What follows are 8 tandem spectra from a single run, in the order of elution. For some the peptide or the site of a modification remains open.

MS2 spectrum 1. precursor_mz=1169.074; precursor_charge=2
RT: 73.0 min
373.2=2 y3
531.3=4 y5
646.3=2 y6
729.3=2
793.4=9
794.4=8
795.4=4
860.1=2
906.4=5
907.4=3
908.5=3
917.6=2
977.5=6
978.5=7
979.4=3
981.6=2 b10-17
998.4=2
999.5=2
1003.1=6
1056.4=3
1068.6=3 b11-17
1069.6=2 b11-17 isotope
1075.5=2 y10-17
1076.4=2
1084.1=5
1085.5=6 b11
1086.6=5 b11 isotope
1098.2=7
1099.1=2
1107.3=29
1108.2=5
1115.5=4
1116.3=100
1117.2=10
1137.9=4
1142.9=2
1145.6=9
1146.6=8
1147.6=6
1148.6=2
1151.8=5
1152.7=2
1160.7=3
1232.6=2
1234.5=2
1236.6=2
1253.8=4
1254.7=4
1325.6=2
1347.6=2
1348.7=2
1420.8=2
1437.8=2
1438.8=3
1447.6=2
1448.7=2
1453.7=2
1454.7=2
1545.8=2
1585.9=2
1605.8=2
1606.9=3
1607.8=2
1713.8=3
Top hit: IIGIDLGTTNSC(cam)VAIM(diox)DGTTPR
Assignment confidence: very low, 35%
Alternative assignments: none found

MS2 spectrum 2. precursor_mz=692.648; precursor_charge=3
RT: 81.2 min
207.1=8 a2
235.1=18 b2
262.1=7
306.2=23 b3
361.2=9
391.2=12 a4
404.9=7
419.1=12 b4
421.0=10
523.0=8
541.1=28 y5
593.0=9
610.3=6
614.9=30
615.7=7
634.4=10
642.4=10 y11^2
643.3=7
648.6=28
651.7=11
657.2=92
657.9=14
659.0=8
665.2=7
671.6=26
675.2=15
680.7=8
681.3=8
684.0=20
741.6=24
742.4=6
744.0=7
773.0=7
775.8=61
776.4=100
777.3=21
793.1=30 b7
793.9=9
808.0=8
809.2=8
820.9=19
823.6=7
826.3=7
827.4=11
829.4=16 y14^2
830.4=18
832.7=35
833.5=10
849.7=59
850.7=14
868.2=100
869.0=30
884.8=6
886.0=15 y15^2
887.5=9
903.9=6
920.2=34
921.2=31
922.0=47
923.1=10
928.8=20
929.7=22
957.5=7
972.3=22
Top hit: YAALC(cam)DVFVM(diox)DAFGTAHR
Assignment confidence: low, 40%
Alternative assignments: none found

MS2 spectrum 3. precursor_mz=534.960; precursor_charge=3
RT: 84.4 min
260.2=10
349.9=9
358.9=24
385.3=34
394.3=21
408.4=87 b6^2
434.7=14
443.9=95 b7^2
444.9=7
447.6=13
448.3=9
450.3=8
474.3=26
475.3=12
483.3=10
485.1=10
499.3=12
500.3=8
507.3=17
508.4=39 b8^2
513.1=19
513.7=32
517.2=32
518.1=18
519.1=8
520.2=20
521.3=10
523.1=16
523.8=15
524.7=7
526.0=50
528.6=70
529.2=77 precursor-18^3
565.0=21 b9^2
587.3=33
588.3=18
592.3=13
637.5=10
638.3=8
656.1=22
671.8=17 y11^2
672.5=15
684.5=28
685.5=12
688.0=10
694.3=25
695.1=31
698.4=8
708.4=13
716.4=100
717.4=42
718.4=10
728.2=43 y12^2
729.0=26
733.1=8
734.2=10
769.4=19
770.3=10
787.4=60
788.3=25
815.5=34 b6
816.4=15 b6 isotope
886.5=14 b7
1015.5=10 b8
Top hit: M(ox)IQRLR(cit)AEIDNVK
Assignment confidence: moderate, 80%
Alternative assignments: M(ox)IQ(deam)RLRAEIDNVK (very low, 10%); M(ox)IQR(cit)LRAEIDNVK (very low, 10%)

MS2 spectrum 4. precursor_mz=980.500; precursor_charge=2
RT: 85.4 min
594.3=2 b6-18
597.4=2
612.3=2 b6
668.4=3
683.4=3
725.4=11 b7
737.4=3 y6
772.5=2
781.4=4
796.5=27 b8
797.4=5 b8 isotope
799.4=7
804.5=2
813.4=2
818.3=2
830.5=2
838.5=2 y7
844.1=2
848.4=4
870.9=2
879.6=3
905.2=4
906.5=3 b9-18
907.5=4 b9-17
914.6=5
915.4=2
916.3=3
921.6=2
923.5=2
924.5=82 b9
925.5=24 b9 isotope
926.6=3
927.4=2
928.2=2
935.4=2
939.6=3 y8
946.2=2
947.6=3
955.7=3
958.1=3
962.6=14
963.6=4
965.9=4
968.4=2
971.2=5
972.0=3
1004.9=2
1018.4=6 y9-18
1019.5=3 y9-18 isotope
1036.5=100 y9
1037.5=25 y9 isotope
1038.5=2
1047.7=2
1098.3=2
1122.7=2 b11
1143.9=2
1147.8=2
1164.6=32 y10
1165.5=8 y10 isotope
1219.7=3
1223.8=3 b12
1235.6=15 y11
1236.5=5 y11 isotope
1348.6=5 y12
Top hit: VLAEQALAQPTTDELM(ox)TL
Assignment confidence: high, 90%
Alternative assignments: none found

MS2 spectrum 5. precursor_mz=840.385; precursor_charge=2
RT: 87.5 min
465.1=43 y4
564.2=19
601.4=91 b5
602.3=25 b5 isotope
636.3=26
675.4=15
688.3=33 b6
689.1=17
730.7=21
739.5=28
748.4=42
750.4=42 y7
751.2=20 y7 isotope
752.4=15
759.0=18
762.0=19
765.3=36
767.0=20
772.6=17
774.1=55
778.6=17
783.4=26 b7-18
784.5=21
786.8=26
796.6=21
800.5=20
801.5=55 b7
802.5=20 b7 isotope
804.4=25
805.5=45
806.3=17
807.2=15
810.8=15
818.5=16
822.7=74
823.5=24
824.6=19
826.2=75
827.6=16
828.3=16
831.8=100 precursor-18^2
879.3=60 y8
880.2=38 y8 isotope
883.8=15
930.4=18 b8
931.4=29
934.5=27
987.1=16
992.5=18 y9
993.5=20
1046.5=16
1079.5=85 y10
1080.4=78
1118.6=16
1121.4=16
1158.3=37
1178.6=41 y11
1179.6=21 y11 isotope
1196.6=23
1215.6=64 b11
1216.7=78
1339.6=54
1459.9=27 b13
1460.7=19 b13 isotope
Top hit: QYPIVSIEDGLDESD
Assignment confidence: very high, 99%
Alternative assignments: none found

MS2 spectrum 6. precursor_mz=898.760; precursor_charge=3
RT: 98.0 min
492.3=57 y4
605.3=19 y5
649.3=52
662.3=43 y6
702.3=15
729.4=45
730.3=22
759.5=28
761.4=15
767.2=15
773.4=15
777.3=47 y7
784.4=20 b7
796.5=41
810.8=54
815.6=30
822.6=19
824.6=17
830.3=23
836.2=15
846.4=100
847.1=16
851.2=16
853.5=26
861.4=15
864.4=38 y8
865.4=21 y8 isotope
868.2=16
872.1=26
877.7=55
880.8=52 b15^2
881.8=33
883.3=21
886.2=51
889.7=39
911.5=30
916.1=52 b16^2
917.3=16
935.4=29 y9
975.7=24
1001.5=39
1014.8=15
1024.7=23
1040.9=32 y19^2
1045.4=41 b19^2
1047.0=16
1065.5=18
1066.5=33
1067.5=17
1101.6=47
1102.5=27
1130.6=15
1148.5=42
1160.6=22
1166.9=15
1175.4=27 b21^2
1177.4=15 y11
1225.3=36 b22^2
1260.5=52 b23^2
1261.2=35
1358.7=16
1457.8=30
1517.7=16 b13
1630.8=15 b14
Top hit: IENQEGLNN(deam)FDEILEASDGIM(ox)VAR
Assignment confidence: low, 40%
Alternative assignments: IENQEGLN(deam)NFDEILEASDGIM(ox)VAR (very low, 35%); IEN(deam)QEGLNNFDEILEASDGIM(ox)VAR (very low, 5%)

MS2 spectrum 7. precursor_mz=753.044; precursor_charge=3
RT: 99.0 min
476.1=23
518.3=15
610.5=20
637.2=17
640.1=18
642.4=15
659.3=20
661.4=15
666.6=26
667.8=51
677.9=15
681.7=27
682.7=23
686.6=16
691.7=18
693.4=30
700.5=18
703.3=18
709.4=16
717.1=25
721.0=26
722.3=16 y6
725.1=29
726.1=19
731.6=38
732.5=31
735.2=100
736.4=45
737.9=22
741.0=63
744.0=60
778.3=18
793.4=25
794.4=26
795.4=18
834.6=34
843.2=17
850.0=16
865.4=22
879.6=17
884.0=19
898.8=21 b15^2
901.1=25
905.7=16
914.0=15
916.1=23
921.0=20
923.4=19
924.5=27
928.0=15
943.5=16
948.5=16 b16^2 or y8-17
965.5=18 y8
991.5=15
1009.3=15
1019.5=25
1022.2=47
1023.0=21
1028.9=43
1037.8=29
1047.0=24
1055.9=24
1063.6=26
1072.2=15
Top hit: YEDEINKRTAAENDFVTLK picked at isotope +1
Assignment confidence: high, 95%
Alternative assignments: none found

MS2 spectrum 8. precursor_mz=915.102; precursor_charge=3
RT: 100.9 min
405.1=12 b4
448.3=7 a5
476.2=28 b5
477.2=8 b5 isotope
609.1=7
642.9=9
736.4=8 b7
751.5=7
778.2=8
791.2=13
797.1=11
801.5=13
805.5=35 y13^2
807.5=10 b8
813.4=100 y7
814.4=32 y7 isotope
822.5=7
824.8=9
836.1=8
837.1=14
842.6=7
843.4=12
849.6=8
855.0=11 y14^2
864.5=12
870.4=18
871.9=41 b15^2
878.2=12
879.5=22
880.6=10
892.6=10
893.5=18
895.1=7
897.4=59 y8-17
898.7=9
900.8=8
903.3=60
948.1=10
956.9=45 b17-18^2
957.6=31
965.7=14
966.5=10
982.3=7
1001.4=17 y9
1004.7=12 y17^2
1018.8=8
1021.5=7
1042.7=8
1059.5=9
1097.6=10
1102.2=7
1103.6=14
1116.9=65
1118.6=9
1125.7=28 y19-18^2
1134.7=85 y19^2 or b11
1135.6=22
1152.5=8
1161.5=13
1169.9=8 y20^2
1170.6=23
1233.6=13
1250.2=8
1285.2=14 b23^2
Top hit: GLAYAPYADLVW(diox)C(cam)ETSTPDLELAR
Assignment confidence: low, 40%
Alternative assignments: none found

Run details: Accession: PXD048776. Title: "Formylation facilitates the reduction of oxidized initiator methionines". Sample: Escherichia coli. Recorded for this sample: method: C18 nanoLC, Orbitrap Fusion Lumos, positive mode, DDA CID. The digesting enzyme was trypsin. Fragment ions were generated by CID. Fragment m/z values are accurate only to about 0.5.